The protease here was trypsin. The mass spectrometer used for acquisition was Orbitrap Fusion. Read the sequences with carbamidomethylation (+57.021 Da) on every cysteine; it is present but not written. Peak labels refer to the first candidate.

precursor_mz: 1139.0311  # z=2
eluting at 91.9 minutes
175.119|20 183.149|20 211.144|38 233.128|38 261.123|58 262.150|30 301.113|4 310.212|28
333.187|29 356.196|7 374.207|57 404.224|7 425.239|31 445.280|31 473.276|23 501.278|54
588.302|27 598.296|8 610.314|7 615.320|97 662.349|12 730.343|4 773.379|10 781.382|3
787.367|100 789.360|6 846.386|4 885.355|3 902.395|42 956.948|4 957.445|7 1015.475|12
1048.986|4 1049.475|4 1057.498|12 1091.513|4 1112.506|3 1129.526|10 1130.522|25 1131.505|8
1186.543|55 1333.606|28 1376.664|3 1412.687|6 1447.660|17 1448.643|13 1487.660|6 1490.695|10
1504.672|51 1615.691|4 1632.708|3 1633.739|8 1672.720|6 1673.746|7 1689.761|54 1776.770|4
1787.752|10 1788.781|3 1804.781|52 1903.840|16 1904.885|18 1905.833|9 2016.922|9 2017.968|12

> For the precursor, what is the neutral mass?
2276.048 Da [(m/z − 1.00728) × 2].

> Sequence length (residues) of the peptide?
Length: 22 residues.

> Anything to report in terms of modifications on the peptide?
No modification to report.

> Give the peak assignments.
175.12 is y1, 183.15 is int. PL-CO, 211.14 is int. PL, 233.13 is a2, 261.12 is b2, 262.15 is y2, 301.11 is int. DGQ, 310.21 is int. PLV, 333.19 is y3, 356.20 is b3-H2O, 374.21 is b3, 404.22 is y4, 425.24 is int. PLVD, 445.28 is a4, 473.28 is b4, 501.28 is y5, 588.30 is b5, 598.30 is y6-NH3, 610.31 is int. PLVDGQ, 615.32 is y6, 730.34 is y7, 773.38 is b7, 787.37 is y8, 902.40 is y9, 1015.48 is y10, 1048.99 is y21-NH3^2, 1057.50 is y21^2, 1091.51 is b10, 1129.53 is y11, 1130.52 is prec-NH3^2, 1131.51 is b11-NH3, 1186.54 is y12, 1333.61 is y13, 1447.66 is y14, 1487.66 is y15-NH3, 1490.70 is b14, 1504.67 is y15, 1672.72 is y17-NH3, 1689.76 is y17, 1776.77 is b17, 1787.75 is y18-NH3, 1804.78 is y18, 1903.84 is y19, 2016.92 is y20

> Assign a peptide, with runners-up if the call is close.
YPLVDGQGNFGNIDGDNPAASR 99%

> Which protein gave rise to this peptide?
DNA topoisomerase 4 subunit A (parC, Q5LVH5, Ruegeria pomeroyi), residues 110 to 131.

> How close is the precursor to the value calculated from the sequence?
Compared with the calculated m/z (1139.0302), the error amounts to +0.8 ppm.

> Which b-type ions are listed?
b2, b3, b4, b5, b7, b10, b14 and b17.